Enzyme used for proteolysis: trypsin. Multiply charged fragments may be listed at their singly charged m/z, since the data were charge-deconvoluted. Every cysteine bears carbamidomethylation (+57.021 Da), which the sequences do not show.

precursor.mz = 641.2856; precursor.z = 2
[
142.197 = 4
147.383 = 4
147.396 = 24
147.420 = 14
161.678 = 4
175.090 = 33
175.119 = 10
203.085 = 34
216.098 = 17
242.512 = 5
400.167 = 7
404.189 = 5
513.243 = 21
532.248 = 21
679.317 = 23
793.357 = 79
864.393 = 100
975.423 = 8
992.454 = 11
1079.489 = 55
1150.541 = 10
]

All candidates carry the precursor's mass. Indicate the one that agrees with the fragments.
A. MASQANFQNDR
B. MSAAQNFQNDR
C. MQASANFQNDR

The peptide is MASQANFQNDR (A). For the b and y ions, the match counts are 9 for A, 7 for B and 7 for C.

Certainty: confident
Matched peaks: 175.119: y1; 404.189: y3; 532.248: y4; 679.317: y5; 793.357: y6; 864.393: y7; 992.454: y8; 1079.489: y9; 203.085: b2; 975.423: y8-NH3; 400.167: b4-H2O; 175.090: a2; 216.098: SQ internal